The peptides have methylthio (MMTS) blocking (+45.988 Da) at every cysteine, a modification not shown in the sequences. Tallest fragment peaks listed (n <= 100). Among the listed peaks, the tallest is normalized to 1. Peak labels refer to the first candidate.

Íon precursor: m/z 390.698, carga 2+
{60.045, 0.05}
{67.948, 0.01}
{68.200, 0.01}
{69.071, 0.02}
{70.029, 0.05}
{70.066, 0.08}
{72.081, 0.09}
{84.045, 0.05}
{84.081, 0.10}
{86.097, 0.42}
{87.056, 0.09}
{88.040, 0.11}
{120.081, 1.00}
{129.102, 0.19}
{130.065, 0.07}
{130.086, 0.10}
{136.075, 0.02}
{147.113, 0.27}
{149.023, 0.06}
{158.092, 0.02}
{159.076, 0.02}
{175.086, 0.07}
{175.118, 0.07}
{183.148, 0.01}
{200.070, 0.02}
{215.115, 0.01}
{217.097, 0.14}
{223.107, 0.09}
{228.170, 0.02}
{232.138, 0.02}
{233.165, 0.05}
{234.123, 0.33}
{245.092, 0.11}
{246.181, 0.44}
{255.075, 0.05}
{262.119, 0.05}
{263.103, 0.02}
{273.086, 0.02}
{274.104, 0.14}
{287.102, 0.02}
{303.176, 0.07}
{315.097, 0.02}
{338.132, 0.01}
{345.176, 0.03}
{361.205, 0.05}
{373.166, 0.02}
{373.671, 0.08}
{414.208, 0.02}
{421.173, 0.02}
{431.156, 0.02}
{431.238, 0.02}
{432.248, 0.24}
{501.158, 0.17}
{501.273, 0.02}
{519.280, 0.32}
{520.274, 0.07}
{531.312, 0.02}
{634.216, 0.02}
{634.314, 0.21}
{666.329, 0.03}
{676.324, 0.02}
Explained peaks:
147.113: y1+
246.181: y2+
361.205: y3+
432.248: y4+
519.280: y5+
262.119: b2+
129.102: y1-H2O+
130.086: y1-NH3+
228.170: y2-H2O+
501.273: y5-H2O+
245.092: b2-NH3+
87.056: a1+
234.123: a2+
159.076: internal-SA
274.104: internal-SAD
421.173: internal-FSAD
60.045: immonium S
72.081: immonium V
84.081: immonium K-NH3
88.040: immonium D
120.081: immonium F
Best hit: NFSADVK
Chance of being right: 0.99
PTMs: none | Formula: C34H53N9O12 | Monoisotopic mass: 779.3814 Da | Bonds covered: 5 of 6 | Protein: Acetyl-CoA carboxylase (ACC1, Q00955) | Residues: 1525-1531 | Organism: Saccharomyces cerevisiae

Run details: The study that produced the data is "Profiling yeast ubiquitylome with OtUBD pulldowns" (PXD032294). Organism(s): Saccharomyces cerevisiae. Sample conditions: material: whole cell lysate, affinity pulldown eluate; medium: YPD; time: mid-exponential phase. Digestion of the proteins employed trypsin. Mass spectrometer used: Q Exactive.